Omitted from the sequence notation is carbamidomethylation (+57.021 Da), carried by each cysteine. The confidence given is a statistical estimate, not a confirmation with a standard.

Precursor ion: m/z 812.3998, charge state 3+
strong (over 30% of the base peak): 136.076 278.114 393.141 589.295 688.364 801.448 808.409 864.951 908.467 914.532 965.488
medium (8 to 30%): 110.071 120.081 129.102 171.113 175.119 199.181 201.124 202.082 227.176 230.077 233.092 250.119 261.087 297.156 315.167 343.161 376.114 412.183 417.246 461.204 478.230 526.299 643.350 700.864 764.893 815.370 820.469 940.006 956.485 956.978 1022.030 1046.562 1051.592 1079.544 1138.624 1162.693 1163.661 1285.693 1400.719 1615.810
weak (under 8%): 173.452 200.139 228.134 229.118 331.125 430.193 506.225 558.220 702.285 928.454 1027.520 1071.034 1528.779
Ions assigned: imm(H) = 110.071 | imm(F) = 120.081 | imm(Y) = 136.076 | y1 = 175.119 | LL-CO internal = 199.181 | LN-CO internal = 200.139 | SI internal = 201.124 | NS internal = 202.082 | LL internal = 227.176 | LN internal = 228.134 | DL internal = 229.118 | ND internal = 230.077 | a2 = 250.119 | b2-NH3 = 261.087 | b2 = 278.114 | LNS-H2O internal = 297.156 | LNS internal = 315.167 | SGAD internal = 331.125 | NDL internal = 343.161 | b3-NH3 = 376.114 | b3 = 393.141 | y3 = 417.246 | DLNS internal = 430.193 | a4 = 478.230 | b4 = 506.225 | y9++ = 526.299 | y5 = 589.295 | y11++ = 643.350 | y6 = 688.364 | y12++ = 700.864 | y14++ = 764.893 | y7 = 801.448 | y15++ = 808.409 | y16++ = 864.951 | y17++ = 908.467 | y8 = 914.532 | y18-H2O++ = 956.485 | y18-NH3++ = 956.978 | y18++ = 965.488 | y19++ = 1022.030 | y9 = 1051.592 | y20-NH3++ = 1071.034 | y20++ = 1079.544 | y10 = 1138.624 | y11 = 1285.693 | y12 = 1400.719 | y14 = 1528.779 | y15 = 1615.810
Leading candidate: YNDLNSISGADFSHLLVGDIER
Assignment confidence: 99%
Other possibilities: nothing close
PTMs: none
Precursor error: +0.5 ppm
Intensity explained: 88%
Bonds covered: 17 of 21
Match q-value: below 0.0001
Source protein: Outer membrane receptor (SMUL_2085, A0AA86AM44)
Position in protein: 152-173
Species: Sulfurospirillum multivorans
Neutral mass: 2434.178 Da
Residues the ladder does not order: Y1-N2, G9-A10, G18-D19, I20-E21

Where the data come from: Species listed for the study: Sulfurospirillum multivorans and Sulfurospirillum cavolei NBRC 109482. Proteomics of Sulfurospirillum multivorans and Sulfurospirillum cavolei to study fermentative hydrogen production. Cells were grown on pyruvate alone (fermentation) or pyruvate with fumarate as electron acceptor (respiration), and their proteomes were compared to identify the hydrogenase and enzymes involved in fermentation. Conditions of this sample: material: cells; extract: crude extract, short SDS gel cleanup. The proteins were cleaved with trypsin. Mass spectrometer Orbitrap Fusion, fragmentation HCD.